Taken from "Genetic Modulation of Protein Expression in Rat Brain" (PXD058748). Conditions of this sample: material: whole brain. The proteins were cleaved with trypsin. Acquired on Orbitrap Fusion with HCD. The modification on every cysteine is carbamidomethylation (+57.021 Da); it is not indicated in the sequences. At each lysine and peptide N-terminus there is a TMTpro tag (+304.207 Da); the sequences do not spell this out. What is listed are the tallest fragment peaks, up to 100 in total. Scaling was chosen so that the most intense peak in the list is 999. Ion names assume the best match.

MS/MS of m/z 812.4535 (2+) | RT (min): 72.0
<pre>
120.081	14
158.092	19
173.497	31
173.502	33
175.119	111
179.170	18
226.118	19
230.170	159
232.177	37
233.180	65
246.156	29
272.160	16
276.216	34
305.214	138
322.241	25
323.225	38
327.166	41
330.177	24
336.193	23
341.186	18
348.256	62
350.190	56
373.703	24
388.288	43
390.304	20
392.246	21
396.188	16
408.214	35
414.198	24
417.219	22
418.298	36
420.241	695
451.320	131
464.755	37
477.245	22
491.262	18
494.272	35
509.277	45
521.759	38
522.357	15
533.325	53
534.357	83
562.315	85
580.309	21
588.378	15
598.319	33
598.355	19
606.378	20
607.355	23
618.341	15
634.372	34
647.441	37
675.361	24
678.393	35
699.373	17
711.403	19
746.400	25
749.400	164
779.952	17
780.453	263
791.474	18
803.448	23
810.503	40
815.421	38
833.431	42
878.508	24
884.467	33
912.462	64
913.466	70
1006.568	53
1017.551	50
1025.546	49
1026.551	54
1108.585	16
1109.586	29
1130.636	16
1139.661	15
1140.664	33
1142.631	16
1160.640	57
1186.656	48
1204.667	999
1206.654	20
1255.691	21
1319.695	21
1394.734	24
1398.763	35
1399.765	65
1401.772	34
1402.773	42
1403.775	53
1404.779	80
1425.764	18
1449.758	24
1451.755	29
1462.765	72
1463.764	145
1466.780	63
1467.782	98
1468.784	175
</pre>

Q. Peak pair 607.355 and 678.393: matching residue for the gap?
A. The spacing of 71.038 matches alanine (A), whose residue mass is 71.037.

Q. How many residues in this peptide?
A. It has 13 residues.

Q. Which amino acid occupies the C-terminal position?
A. Arginine, written R.

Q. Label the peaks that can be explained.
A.
- 175.119: y1
- 246.156: y2
- 494.272: y4
- 607.355: y5
- 678.393: y6
- 791.474: y7
- 878.508: y8
- 1006.568: y10
- 1204.667: y12
- 420.241: b1
- 618.341: b3
- 675.361: b4
- 746.400: b5
- 833.431: b6
- 1017.551: b8
- 1130.636: b9
- 158.092: y1-NH3
- 330.177: y3-NH3
- 477.245: y4-NH3
- 1186.656: y12-H2O
- 815.421: b6-H2O
- 392.246: a1
- 803.448: precursor-H2O++
- 272.160: internal ASI
- 327.166: internal PTGA
- 414.198: internal PTGAS
- 120.081: imm F
- 305.214: intact tag

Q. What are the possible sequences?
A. DPTGASIALFTAR
Confidence in the match: very high

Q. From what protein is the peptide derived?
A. Tyrosine-protein phosphatase non-receptor type 9 (Ptpn9, Q641Z2), residues 103 to 115.

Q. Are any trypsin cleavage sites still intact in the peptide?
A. Missed sites: 0.